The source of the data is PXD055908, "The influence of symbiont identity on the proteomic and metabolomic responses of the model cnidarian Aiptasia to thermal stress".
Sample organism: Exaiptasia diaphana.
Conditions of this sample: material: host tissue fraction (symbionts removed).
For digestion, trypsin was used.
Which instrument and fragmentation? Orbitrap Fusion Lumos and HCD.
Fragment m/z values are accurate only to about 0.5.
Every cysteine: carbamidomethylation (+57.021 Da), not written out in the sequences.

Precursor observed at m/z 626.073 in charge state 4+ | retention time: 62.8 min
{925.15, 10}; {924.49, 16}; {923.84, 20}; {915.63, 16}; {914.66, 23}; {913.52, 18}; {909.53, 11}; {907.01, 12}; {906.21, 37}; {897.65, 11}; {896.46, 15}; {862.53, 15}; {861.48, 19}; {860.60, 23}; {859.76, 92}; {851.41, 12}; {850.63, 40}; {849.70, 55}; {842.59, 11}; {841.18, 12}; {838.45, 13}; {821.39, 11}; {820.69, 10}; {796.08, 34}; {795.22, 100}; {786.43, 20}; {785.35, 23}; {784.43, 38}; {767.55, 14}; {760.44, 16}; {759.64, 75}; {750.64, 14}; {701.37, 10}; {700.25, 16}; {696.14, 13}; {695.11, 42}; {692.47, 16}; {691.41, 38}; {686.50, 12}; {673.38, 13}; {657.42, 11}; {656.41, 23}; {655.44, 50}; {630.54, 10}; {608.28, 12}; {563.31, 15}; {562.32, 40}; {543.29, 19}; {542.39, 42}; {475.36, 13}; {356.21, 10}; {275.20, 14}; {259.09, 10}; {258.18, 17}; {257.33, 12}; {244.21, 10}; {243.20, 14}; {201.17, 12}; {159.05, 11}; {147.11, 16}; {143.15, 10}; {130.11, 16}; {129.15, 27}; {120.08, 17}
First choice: KVQGELEEAEERIEGLESSLQK
ID confidence: almost certain
Molecular formula: C105H177N29O41 | Theoretical neutral mass: 2500.2657 Da | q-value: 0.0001 | Neutral mass: 2500.263 Da | Residues the ladder does not order: K1-Q3, G4-E5, R12-E14, S19-L20
Annotated peaks: 129.15 is y1-H2O, 147.11 is y1, 258.18 is y2-NH3, 275.20 is y2, 356.21 is b3, 475.36 is y4, 542.39 is b5, 543.29 is b5 isotope, 562.32 is y5, 563.31 is y5 isotope, 630.54 is y11^2, 655.44 is b6, 656.41 is b6 isotope, 673.38 is y6-H2O, 691.41 is y6, 692.47 is y6 isotope, 695.11 is y12^2, 759.64 is y13^2, 784.43 is b7, 785.35 is b7 isotope, 795.22 is y14^2, 849.70 is b15^2, 859.76 is y15^2, 861.48 is y8, 896.46 is b8-NH3, 897.65 is b8-NH3 isotope, 906.21 is b16^2, 913.52 is b8